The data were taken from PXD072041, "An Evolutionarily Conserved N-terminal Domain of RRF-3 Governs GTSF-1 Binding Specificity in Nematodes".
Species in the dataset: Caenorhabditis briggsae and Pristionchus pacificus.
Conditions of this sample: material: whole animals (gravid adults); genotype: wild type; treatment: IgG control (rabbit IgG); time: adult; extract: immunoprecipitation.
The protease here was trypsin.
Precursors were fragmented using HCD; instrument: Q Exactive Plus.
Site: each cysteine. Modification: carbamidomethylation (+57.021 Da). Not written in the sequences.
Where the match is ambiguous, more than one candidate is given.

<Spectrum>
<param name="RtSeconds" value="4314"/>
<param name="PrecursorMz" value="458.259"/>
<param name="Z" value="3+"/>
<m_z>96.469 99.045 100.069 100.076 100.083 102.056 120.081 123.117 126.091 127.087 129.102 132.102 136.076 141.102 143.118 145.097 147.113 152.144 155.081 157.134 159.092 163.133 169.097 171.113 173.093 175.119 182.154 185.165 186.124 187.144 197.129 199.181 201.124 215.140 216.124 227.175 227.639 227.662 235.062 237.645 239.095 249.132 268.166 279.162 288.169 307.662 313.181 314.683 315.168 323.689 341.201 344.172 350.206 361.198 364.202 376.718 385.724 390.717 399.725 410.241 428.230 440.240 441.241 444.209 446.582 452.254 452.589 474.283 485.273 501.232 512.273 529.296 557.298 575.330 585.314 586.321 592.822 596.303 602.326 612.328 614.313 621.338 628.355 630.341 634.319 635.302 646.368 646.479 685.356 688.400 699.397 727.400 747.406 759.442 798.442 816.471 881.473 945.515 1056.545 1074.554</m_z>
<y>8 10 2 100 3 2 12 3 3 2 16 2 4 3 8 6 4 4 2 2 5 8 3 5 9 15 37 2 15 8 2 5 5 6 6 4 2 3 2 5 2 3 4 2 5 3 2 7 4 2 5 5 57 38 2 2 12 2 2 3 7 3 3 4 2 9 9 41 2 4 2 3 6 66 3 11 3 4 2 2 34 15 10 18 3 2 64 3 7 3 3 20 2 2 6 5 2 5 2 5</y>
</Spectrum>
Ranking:
- IGKEEGIATLWR	firm, 99%
Molecular formula: C62H101N17O18 | Monoisotopic mass: 1371.7510 Da | Explained intensity: 57% | Measured neutral mass: 1371.755 Da
Fragment ions: 575.330 [y_4] | 646.368 [y_5] | 474.283 [y_3] | 361.198 [y_2] | 614.313 [b_6] | 727.400 [b_7] | 630.341 [y_11 2+] | 186.124 [int(GK)] | 175.119 [y_1] | 621.338 [y_11-H2O 2+] | 586.321 [a_6] | 628.355 [y_5-H2O] | 452.589 [precursor-H2O 3+ M+1] | 173.093 [int(AT)] | 452.254 [precursor-H2O 3+] | 187.144 [int(TL-CO)] | 143.118 [a_2] | 314.683 [y_5-H2O 2+] | 145.097 [int(AT-CO)] | 798.442 [b_8] | 215.140 [int(TL)] | 557.298 [b_5] | 1074.554 [y_9] | 171.113 [b_2] | 816.471 [y_7] | 288.169 [y_4 2+] | 237.645 [y_3 2+] | 344.172 [y_2-NH3] | 945.515 [y_8] | 159.092 [immonium W] | 596.303 [b_6-H2O] | 315.168 [int(GKE)] | 444.209 [int(GKEE)] | 307.662 [b_6 2+] | 441.241 [b_9-H2O 2+] | 410.241 [b_4-H2O] | 529.296 [a_5] | 592.822 [y_10-H2O 2+] | 141.102 [b_3-H2O 2+] | 399.725 [b_8 2+] | 390.717 [b_8-H2O 2+] | 102.056 [immonium E] | 155.081 [int(AT-H2O)] | 1056.545 [y_9-H2O] | 881.473 [b_9-H2O] | 279.162 [y_4-H2O 2+] | 364.202 [b_7 2+] | 197.129 [int(TL-H2O)] | 323.689 [y_5 2+]